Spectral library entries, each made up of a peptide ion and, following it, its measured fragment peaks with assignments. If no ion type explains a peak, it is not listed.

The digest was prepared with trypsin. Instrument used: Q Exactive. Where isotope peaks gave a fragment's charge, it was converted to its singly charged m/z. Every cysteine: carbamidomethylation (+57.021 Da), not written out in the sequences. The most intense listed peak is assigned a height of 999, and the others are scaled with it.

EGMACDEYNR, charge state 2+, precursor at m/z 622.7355
102.055 75 a1
104.053 676 immonium M
133.042 161 immonium C(cam)
136.075 137 immonium Y
158.092 44 y1-NH3
159.076 64 a2
161.074 37 GM-CO internal
169.059 206 b2-H2O
175.118 211 y1
187.070 533 b2
189.068 51 GM internal
204.079 35 AC-CO internal
232.073 88 AC internal
272.134 84 y2-NH3
276.063 88 CD internal
289.159 175 y2
300.099 946 b3-H2O
318.110 131 b3
347.100 45 ACD internal
371.136 188 b4-H2O
405.108 73 CDE internal
435.196 44 y3-NH3
452.223 359 y3
563.251 69 y4-H2O
581.263 532 y4
678.277 36 y5-H2O
679.264 36 y5-NH3
696.290 660 y5
838.308 81 y6-H2O
856.318 999 y6
927.354 664 y7
1058.387 41 y8
Estimated probability: 99%

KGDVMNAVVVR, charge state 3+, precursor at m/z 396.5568
104.053 284 immonium M
158.092 125 y1-NH3
171.148 169 VV-CO internal
175.118 531 y1
186.123 51 b2
199.144 84 VV internal
257.160 149 y2-NH3
272.122 38 GDV internal
274.187 289 y2
283.137 66 b3-H2O
301.150 100 b3
356.228 75 y3-NH3
372.226 74 a4
373.255 999 y3
382.204 29 b4-H2O
400.218 284 b4
472.322 329 y4
531.258 94 b5
543.358 116 y5
628.275 107 b6-NH3
645.297 50 b6
657.401 71 y6
716.330 106 b7
Estimated probability: 99%

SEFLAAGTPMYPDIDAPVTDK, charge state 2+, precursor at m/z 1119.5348
120.080 497 immonium F
129.101 81 y1-H2O
136.075 85 immonium Y
147.112 143 y1
159.076 98 GT internal
169.133 51 PV-CO internal
185.128 77 LA internal
189.086 112 a2
197.127 88 PV internal
199.070 58 b2-H2O
201.105 59 PM-CO internal
212.102 50 AGT-H2O internal
213.086 90 PD internal
217.081 703 b2
229.099 155 PM internal
230.111 58 AGT internal
233.163 167 FL-CO internal
261.158 256 FL internal
262.138 93 y2
277.117 116 EF internal
298.174 68 PVT internal
301.149 53 AAGT internal
332.195 196 FLA internal
346.138 251 b3-H2O
363.185 297 y3
364.148 999 b3
392.161 140 PMY internal
413.202 100 PVTD internal
441.196 117 PDID internal
449.237 83 a4
459.221 215 b4-H2O
477.232 192 b4
512.233 108 PDIDA internal
520.275 93 a5
530.260 324 b5-H2O
548.269 201 b5
559.306 740 y5
601.296 142 b6-H2O
619.304 101 b6
630.344 474 y6
658.311 73 b7-H2O
731.346 115 y13^2
745.368 217 y7
759.362 208 b8-H2O
858.458 119 y8
1070.529 603 y10
1233.594 145 y11
1461.681 443 y13
1619.744 57 y15
Estimated probability: 99%

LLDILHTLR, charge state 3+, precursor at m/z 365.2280
110.071 275 immonium H
157.106 10 y1-H2O
158.091 25 y1-NH3
175.118 221 y1
187.143 46 TL-CO internal
199.179 312 a2
201.122 573 LD-CO internal
215.137 32 TL internal
221.104 10 HT-H2O internal
223.153 25 LH-CO internal
227.174 40 b2
229.117 249 LD internal
239.113 47 HT internal
251.149 88 LH internal
288.201 55 y2
334.185 14 LHT-H2O internal
342.200 60 b3
352.196 29 LHT internal
376.739 56 y6^2
389.248 326 y3
481.789 12 y8-H2O^2
482.284 29 y8-NH3^2
490.793 26 y8^2
508.296 228 y4-H2O
526.306 999 y4
621.378 141 y5-H2O
639.388 606 y5
752.469 75 y6
849.484 36 y7-H2O
867.498 191 y7
Estimated probability: 99%